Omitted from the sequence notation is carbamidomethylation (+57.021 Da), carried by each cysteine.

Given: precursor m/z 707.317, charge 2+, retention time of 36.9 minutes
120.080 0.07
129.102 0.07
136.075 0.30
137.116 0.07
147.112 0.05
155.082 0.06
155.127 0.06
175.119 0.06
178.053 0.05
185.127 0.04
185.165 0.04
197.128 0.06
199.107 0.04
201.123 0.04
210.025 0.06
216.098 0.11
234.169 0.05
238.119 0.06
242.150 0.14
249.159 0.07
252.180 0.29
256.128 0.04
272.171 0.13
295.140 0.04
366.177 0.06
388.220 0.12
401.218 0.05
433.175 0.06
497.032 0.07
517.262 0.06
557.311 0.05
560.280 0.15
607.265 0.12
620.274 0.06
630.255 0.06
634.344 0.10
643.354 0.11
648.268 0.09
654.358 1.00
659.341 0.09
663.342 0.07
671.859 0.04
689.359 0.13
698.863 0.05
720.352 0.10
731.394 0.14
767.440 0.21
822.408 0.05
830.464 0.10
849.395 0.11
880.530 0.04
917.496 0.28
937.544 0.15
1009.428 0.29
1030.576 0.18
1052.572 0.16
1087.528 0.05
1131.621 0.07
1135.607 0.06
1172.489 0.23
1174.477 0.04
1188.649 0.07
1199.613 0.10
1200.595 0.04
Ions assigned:
mz,ion
155.127,y1 +K[Label:13C(6)15N(2)]
607.265,y4 +CYE
720.352,y5 +L
849.395,y6 +E
1009.428,y7 +C
1172.489,y8 +Y
242.150,b3 +GAL
137.116,y1-H2O
136.075,immonium Y
Putative IDs: {"GALYCELCYEK[Label:13C(6)15N(2)]": "confident, 99%"}
Elemental formula: C55[13C]6H92N12[15N]2O20S2
Monoisotopic mass: 1412.6196 Da
Matched intensity: 20%
Backbone bonds with an ion: 6 of 10
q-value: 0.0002
Source protein: PDZ and LIM domain protein 5 (PDLIM5, Q96HC4)
Species: Homo sapiens
Precursor neutral mass: 1412.619 Da
Residues the ladder does not order: G1-L3, C8-E10

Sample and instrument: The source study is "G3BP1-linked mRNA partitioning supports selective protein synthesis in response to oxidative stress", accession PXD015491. Sample source (organism): Homo sapiens. Conditions of this sample: strain: PC-3; material: cells; extract: streptavidin pull-down of APEX-biotinylated proteins; silac mix: light empty-vector APEX control and heavy APEX-G3BP1. Proteolytic enzyme: trypsin. The mass spectrometer used was Orbitrap Fusion Lumos, with HCD as the fragmentation method.